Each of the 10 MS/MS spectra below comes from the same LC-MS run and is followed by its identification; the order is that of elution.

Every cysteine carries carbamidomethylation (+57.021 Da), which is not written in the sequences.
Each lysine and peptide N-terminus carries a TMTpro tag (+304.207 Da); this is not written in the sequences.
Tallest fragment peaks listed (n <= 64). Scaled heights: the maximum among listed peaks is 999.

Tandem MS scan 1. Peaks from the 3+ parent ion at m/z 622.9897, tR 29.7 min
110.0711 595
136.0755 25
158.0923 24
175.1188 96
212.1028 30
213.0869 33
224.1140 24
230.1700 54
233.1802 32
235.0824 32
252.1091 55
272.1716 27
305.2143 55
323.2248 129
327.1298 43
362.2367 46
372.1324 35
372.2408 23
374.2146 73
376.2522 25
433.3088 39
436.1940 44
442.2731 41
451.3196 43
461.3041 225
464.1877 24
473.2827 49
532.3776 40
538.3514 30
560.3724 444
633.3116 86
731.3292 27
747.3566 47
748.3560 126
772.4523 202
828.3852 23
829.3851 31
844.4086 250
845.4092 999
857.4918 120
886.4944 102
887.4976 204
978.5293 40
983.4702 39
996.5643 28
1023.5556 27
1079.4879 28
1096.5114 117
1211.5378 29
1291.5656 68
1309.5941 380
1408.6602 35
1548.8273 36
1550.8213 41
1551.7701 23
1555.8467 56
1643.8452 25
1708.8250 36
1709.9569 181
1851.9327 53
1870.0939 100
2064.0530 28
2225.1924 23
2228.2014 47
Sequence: GVVPDNHPNCVGAAR (confidence 0.99)
What each peak is:
110.07 → H immonium
158.09 → y1-NH3
175.12 → y1
305.21 → whole tag
327.13 → internal PDN
362.24 → b1
372.13 → internal PNC
374.21 → y4
433.31 → a2
461.30 → b2
464.19 → internal PDNH
473.28 → y5
532.38 → a3
560.37 → b3
633.31 → y6
747.36 → y7
772.45 → b5
844.41 → y8
886.49 → b6
1023.56 → b7

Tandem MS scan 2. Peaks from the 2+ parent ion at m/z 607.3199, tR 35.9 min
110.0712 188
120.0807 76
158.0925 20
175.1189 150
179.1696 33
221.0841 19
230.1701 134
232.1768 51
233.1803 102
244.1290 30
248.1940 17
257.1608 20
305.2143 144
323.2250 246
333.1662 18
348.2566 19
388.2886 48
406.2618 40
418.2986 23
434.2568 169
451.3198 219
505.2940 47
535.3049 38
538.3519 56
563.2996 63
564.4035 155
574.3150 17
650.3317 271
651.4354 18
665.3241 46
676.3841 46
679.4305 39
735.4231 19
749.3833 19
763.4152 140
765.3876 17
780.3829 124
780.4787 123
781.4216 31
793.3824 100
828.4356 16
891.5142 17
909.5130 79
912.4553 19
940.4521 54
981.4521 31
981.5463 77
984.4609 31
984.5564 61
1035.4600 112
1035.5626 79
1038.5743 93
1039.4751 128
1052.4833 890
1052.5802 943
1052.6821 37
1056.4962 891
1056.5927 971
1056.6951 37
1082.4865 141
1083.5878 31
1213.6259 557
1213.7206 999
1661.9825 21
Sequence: EACQFVR (confidence 0.90)
What each peak is:
120.08 → F immonium
158.09 → y1-NH3
175.12 → y1
257.16 → y2-NH3
305.21 → whole tag
406.26 → a1
434.26 → b1
505.29 → b2
665.32 → b3
765.39 → a4
780.38 → y6
793.38 → b4
912.46 → a5
940.45 → b5
1213.63 → parent

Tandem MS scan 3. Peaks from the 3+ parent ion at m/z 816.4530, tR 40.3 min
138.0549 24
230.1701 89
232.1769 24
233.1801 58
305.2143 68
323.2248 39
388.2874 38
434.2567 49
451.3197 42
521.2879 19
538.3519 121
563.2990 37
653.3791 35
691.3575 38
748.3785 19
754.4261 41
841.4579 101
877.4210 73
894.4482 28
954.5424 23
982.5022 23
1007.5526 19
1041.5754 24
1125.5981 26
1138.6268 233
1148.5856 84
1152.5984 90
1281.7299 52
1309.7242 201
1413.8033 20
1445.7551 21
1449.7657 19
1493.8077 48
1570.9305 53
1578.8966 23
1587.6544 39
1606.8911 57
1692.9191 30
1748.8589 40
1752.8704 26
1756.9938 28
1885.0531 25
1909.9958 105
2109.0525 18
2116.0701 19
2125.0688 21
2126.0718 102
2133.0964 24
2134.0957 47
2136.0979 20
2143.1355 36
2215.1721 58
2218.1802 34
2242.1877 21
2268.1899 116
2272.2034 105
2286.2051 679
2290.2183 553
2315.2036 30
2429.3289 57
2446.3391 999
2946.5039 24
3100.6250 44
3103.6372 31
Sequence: EEQGEKPSLSTDSK (confidence 0.99)
What each peak is:
305.21 → whole tag
434.26 → b1
451.32 → y1
521.29 → y7++
538.35 → y2
563.30 → b2
653.38 → y3
691.36 → b3
748.38 → b4
754.43 → y4
841.46 → y5
877.42 → b5
954.54 → y6
1007.55 → y13++
1041.58 → y7
1138.63 → y8
1281.73 → a6
1309.72 → b6
1493.81 → b8
1570.93 → y9
1578.90 → a9
1606.89 → b9
1756.99 → y11
1885.05 → y12
1910.00 → b12

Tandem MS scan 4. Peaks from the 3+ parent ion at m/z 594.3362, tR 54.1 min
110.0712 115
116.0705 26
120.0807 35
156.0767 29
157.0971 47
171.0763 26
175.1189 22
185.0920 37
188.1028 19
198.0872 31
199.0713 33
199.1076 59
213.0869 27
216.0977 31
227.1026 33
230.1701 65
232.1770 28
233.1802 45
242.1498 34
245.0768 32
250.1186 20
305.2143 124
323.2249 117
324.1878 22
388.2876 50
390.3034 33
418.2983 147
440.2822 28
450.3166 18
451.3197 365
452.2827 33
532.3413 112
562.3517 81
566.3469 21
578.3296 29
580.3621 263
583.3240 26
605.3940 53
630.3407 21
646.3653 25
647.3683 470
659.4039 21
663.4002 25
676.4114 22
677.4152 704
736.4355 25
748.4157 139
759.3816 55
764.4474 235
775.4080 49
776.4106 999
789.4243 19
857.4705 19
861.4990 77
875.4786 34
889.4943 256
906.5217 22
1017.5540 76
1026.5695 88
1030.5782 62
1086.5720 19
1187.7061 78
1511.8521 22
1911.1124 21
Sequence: LNDELQSPEK (confidence 0.99)
What each peak is:
157.10 → internal SP-CO
185.09 → internal SP
188.10 → internal QS-CO
198.09 → internal QS-H2O
199.11 → internal PE-CO
216.10 → internal QS
227.10 → internal PE
242.15 → internal LQ
245.08 → internal DE
305.21 → whole tag
390.30 → a1
418.30 → b1
451.32 → y1
532.34 → b2
562.35 → y2-H2O
580.36 → y2
630.34 → b3-NH3
647.37 → b3
659.40 → y3-H2O
677.42 → y3
748.42 → a4
759.38 → b4-NH3
764.45 → y4
776.41 → b4
861.50 → a5
875.48 → y5-NH3
889.49 → b5
1017.55 → b6
1086.57 → b7-H2O

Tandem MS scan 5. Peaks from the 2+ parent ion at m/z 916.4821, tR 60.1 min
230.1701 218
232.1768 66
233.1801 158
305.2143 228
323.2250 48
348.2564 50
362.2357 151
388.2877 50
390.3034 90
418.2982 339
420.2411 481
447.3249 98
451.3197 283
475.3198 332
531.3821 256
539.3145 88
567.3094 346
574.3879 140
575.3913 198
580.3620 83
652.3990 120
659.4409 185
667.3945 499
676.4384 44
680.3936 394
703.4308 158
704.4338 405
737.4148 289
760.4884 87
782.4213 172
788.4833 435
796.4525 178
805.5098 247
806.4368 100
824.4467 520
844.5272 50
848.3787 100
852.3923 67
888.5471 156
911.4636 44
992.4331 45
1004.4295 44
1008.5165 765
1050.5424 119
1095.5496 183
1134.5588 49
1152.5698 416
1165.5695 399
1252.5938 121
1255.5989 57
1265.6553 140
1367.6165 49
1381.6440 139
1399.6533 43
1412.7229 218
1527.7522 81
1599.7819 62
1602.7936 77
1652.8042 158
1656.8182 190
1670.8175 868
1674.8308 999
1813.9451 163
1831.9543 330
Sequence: DFLGSPEDSEK (confidence 0.99)
What each peak is:
305.21 → whole tag
420.24 → b1
451.32 → y1
539.31 → a2
567.31 → b2
580.36 → y2
652.40 → a3
667.39 → y3
680.39 → b3
737.41 → b4
782.42 → y4
796.45 → a5
806.44 → b5-H2O
824.45 → b5
911.46 → y5
1008.52 → y6
1050.54 → b7
1095.55 → y7
1134.56 → y8-H2O
1152.57 → y8
1165.57 → b8
1252.59 → b9
1265.66 → y9
1381.64 → b10
1412.72 → y10
1831.95 → parent

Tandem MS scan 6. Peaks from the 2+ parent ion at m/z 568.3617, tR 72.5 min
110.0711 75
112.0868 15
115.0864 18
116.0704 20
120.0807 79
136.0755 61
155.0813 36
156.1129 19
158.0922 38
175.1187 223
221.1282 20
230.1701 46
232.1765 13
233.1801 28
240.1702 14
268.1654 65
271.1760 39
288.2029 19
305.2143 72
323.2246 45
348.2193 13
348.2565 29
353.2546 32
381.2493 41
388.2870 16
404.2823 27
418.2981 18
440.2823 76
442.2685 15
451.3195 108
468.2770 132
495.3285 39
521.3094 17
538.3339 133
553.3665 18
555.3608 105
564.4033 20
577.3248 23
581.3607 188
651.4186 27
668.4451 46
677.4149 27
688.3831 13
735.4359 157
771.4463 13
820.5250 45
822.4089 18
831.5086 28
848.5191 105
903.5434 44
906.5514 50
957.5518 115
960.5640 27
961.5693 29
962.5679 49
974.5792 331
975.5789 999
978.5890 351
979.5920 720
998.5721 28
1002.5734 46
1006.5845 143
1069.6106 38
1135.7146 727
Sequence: YLPGLLR (confidence 0.85) / YIPGLLR (confidence 0.10)
The sequence fits with Ile and with Leu.
What each peak is for the first candidate:
112.09 → R-NH3 immonium
136.08 → Y immonium
158.09 → y1-NH3
175.12 → y1
268.17 → internal LPG
271.18 → y2-NH3
288.20 → y2
305.21 → whole tag
381.25 → internal LPGL
440.28 → a1
468.28 → b1
538.33 → y5-NH3
553.37 → a2
555.36 → y5
581.36 → b2
651.42 → y6-NH3
668.45 → y6
735.44 → b4
820.53 → a5
848.52 → b5
1135.71 → parent

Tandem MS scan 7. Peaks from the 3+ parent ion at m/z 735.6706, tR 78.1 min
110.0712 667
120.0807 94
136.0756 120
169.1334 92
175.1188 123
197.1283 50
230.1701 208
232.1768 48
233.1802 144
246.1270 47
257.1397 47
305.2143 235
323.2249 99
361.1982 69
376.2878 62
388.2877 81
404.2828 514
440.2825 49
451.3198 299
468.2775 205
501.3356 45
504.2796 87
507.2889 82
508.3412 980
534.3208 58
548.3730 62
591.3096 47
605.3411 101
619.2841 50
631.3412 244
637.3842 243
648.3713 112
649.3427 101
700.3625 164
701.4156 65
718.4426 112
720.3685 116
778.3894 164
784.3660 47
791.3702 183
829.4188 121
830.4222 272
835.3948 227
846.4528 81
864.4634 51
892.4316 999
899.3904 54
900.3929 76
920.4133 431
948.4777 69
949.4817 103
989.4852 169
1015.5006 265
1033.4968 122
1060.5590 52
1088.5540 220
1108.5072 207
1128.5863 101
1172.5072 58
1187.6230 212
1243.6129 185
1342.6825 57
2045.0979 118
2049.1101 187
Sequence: YYCELCLDDM[+15.9949]LYAR (confidence 0.99)
What each peak is:
136.08 → Y immonium
175.12 → y1
305.21 → whole tag
440.28 → a1
468.28 → b1
605.34 → y5-CH4SO
631.34 → b2
720.37 → y6-CH4SO
784.37 → y6
791.37 → b3
835.39 → y7-CH4SO
899.39 → y7
920.41 → b4
948.48 → y8-CH4SO
1033.50 → b5
1108.51 → y9-CH4SO
1172.51 → y9

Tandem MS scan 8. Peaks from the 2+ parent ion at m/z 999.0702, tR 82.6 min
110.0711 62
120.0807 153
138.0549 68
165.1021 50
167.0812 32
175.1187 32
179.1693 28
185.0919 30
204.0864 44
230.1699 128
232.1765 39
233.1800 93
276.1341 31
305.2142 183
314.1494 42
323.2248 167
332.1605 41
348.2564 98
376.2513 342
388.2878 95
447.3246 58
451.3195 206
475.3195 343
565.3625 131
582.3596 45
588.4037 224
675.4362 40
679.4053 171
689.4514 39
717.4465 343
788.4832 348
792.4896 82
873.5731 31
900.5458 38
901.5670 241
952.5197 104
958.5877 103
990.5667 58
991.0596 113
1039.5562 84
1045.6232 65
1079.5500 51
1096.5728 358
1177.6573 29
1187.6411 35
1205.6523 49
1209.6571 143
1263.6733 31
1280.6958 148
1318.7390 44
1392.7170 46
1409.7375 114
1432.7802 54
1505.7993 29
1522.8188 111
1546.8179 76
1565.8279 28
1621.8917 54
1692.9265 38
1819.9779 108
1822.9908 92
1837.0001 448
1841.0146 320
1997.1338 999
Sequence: AVLEALGSCLNNK (confidence 0.99)
What each peak is:
305.21 → whole tag
348.26 → a1
376.25 → b1
447.32 → a2
451.32 → y1
475.32 → b2
565.36 → y2
588.40 → b3
679.41 → y3
689.45 → a4
717.45 → b4
788.48 → b5
792.49 → y4
873.57 → a6
901.57 → b6
952.52 → y5
958.59 → b7
1039.56 → y6
1045.62 → b8
1079.55 → y7-NH3
1096.57 → y7
1177.66 → a9
1187.64 → b9-H2O
1205.65 → b9
1209.66 → y8
1263.67 → y9-NH3
1280.70 → y9
1318.74 → b10
1392.72 → y10-NH3
1409.74 → y10
1432.78 → b11
1505.80 → y11-NH3
1522.82 → y11
1546.82 → b12
1621.89 → y12
1997.13 → parent

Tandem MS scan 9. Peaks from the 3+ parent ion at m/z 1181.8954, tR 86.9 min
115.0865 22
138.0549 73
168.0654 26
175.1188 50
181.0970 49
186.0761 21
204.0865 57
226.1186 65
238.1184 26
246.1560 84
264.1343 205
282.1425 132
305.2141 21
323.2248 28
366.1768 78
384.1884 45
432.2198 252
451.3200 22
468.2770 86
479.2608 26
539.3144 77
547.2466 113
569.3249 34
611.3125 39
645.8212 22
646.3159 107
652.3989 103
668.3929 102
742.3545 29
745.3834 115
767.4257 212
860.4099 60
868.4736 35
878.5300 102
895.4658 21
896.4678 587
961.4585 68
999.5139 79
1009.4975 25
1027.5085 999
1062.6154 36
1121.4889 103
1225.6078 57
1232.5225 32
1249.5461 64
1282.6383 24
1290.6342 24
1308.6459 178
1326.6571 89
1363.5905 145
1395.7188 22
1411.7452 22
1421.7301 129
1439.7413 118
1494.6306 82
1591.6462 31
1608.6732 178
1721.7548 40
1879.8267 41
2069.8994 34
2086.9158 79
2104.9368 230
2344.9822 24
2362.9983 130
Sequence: YALDEMPTTLPQGTINMNQCTDVVDGEAR (confidence 0.99)
What each peak is:
175.12 → y1
226.12 → internal PQ
246.16 → y2
305.21 → whole tag
384.19 → internal PQGT
432.22 → y4
468.28 → b1
539.31 → b2
547.25 → y5
611.31 → internal PQGTIN
646.32 → y6
652.40 → b3
745.38 → y7
767.43 → b4
860.41 → y8
868.47 → a5
896.47 → b5
961.46 → y9
999.51 → a6
1009.50 → b6-H2O
1027.51 → b6
1121.49 → y10
1225.61 → b8
1232.52 → y11-NH3
1249.55 → y11
1308.65 → b9-H2O
1326.66 → b9
1363.59 → y12
1411.75 → a10
1421.73 → b10-H2O
1439.74 → b10
1494.63 → y13
1591.65 → y14-NH3
1608.67 → y14
1721.75 → y15
1879.83 → y17
2086.92 → y19-H2O
2104.94 → y19

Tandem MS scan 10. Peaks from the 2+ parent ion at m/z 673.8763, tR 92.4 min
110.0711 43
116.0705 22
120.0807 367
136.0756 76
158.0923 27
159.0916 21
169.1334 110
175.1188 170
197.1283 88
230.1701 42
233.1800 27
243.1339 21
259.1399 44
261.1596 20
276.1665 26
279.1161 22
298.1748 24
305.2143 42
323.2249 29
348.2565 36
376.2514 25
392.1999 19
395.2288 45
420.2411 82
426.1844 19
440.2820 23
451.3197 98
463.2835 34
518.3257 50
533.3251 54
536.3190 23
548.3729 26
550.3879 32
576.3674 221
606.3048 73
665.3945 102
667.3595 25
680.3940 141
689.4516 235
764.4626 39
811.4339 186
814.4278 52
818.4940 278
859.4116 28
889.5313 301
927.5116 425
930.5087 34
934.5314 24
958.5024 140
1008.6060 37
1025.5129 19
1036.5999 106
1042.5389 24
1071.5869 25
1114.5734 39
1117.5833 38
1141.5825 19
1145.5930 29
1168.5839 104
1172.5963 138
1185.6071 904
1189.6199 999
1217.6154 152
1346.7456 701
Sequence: DIFMFITR (confidence 0.99)
What each peak is:
120.08 → F immonium
158.09 → y1-NH3
175.12 → y1
259.14 → y2-NH3
276.17 → y2
305.21 → whole tag
392.20 → internal IFM
420.24 → b1
426.18 → internal FMF
533.33 → b2
536.32 → y4
667.36 → y5
680.39 → b3
811.43 → b4
814.43 → y6
927.51 → y7
930.51 → a5
958.50 → b5
1071.59 → b6
1346.75 → parent

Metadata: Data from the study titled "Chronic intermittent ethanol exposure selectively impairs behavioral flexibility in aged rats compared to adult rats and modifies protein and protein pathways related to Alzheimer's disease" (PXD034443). This one is from Rattus norvegicus. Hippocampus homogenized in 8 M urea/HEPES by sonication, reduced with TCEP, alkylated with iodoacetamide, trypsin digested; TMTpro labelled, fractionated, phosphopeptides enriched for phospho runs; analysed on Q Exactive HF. The proteins underwent trypsin digestion. Acquisition was done on Q Exactive HF.